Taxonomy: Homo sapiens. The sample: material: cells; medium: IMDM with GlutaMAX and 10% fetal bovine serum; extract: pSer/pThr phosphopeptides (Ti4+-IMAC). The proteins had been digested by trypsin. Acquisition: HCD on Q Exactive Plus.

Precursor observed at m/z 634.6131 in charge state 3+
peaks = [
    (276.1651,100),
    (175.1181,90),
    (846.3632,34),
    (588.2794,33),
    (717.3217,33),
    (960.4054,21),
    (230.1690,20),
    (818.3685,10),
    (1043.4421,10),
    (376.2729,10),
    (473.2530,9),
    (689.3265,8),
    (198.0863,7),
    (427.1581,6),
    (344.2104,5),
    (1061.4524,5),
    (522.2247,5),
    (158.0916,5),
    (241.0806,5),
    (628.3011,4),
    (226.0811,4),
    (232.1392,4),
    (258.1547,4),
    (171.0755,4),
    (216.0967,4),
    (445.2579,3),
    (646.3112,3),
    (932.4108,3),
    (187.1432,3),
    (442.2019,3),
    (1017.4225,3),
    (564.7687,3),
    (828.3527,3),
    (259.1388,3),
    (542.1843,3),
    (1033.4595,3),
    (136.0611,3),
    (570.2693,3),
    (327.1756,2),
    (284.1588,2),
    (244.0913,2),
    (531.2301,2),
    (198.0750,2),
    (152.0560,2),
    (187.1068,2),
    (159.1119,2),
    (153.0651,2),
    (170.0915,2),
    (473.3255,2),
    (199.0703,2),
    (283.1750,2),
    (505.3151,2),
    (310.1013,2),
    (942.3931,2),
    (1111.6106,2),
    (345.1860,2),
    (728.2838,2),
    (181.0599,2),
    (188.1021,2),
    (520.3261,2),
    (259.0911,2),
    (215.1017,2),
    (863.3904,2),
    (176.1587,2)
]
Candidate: [TMT6plex]-NEDEENTLSVDC[Trioxidation]TR, 0.90
Modifications: a TMT 6/10/11-plex tag on the N-terminus and trioxidation on C12 | Formula: C70[13C]4H121N20[15N]O35S | Precursor mass error: +0.8 ppm | Bond coverage: 12 of 13 | Source protein: Cell division control protein 45 homolog (CDC45, O75419) | Protein positions: 256-269 | Taxon: Homo sapiens | Neutral mass: 1900.817 Da
Matched peaks:
175.1181,y1
276.1651,y2
427.1581,y3
542.1843,y4
728.2838,y6
344.2104,b1
473.2530,b2
588.2794,b3
717.3217,b4
846.3632,b5
960.4054,b6
1061.4524,b7
158.0916,y1-NH3
258.1547,y2-H2O
259.1388,y2-NH3
570.2693,b3-H2O
828.3527,b5-H2O
942.3931,b6-H2O
1043.4421,b7-H2O
445.2579,a2
689.3265,a4
818.3685,a5
932.4108,a6
1033.4595,a7
159.1119,internal-SV-CO
187.1068,internal-SV
188.1021,internal-NT-CO
198.0863,internal-NT-H2O
215.1017,internal-VD
216.0967,internal-NT
226.0811,internal-EN-H2O
241.0806,internal-EE-H2O
244.0913,internal-EN
259.0911,internal-EE
230.1690,cleaved tag